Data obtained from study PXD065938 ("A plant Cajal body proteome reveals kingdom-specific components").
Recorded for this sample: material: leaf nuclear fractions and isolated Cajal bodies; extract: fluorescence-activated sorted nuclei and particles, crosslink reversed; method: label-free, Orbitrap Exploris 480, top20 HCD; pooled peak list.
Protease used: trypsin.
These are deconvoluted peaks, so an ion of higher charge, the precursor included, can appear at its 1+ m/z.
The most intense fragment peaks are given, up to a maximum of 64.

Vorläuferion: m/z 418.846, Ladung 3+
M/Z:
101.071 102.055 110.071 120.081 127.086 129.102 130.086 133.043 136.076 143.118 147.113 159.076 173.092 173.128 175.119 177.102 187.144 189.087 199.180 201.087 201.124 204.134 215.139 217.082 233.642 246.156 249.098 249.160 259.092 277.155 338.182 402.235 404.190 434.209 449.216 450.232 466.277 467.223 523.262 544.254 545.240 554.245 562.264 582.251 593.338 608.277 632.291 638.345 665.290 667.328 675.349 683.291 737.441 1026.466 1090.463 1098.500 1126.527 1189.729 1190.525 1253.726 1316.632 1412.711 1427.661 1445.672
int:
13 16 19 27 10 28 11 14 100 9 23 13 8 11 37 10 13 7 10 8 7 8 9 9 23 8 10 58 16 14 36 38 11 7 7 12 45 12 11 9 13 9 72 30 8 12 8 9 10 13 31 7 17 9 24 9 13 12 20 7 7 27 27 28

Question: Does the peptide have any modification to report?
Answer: Modified: yes (oxidation on M1 and oxidation on M5).

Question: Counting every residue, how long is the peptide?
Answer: Length: 9 residues.

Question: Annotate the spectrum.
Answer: y1 +R = 175.119; y2 +Y = 338.182; y3 +E = 467.223; y4 +D = 582.251; y8 2+ = 554.245; y3-H2O = 449.216; y5-CH4SO = 665.290; y8-NH3 = 1090.463; y8-H2O 2+ = 545.240; Imm-Q = 101.071; Imm-E = 102.055; Imm-H = 110.071; Imm-Y = 136.076

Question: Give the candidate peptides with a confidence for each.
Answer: {"M[Oxidation]QHLM[Oxidation]DEYR": "99%"}

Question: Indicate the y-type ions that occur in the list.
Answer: y1, y2, y3, y4 and y8.

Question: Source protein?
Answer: Cell division cycle 5-like protein (LOC104244587, A0A1U7YGI3, Nicotiana sylvestris), residues 792 to 800; the same sequence is also encoded elsewhere (other genes: 2).

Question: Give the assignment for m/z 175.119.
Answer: That peak, m/z 175.119, is y1: the last residue (R), charge 1+.

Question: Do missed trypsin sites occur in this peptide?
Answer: Missed cleavages: none.